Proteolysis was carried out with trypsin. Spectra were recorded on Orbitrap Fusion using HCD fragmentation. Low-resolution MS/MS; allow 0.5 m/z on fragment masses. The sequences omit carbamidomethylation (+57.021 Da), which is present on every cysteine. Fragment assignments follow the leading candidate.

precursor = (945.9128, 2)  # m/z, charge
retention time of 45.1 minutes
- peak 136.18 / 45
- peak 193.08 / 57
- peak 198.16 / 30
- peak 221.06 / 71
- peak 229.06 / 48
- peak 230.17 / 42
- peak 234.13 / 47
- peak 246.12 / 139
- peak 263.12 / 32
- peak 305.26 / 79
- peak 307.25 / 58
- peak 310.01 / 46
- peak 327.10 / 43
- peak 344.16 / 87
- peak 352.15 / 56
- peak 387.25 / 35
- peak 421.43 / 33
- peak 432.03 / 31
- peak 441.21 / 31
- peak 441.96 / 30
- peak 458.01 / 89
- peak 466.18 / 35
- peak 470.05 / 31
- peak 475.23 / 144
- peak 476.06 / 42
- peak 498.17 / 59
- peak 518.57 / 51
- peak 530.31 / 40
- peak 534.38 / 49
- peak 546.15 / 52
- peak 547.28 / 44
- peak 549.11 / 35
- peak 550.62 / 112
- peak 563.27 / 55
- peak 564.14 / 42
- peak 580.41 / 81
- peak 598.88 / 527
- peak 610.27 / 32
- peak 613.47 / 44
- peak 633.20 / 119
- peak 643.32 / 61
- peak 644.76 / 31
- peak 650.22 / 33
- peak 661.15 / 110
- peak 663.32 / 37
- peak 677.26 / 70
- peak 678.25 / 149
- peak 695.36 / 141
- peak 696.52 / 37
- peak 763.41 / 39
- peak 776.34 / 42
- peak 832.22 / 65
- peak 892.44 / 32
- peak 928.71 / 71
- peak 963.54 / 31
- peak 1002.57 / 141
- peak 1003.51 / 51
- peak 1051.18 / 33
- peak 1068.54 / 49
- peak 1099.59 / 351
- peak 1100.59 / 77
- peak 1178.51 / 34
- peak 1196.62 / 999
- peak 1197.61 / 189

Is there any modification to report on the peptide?
No reportable modification.

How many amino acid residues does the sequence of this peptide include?
It has 17 residues.

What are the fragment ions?
m/z 234.13: y2
m/z 305.26: y3
m/z 663.32: y6
m/z 776.34: y7
m/z 1002.57: y9
m/z 1099.59: y10
m/z 550.62: y10++
m/z 1196.62: y11
m/z 598.88: y11++
m/z 221.06: b2
m/z 352.15: b3
m/z 466.18: b4
m/z 580.41: b5
m/z 695.36: b6
m/z 563.27: b5-NH3
m/z 677.26: b6-H2O
m/z 678.25: b6-NH3
m/z 193.08: a2
m/z 136.18: immonium Y
m/z 696.52: b6 13C
m/z 1003.51: y9 13C
m/z 1100.59: y10 13C
m/z 1197.61: y11 13C

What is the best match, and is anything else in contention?
GYMNNDPPPELNDEASK
Match confidence: near certain, 99%
Not ruled out: none close

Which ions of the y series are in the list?
y2, y3, y6, y7, y9, y10 and y11.

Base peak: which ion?
mz=1196.62; ion=y11; description=the last 11 residues (PPPELNDEASK), charge 1+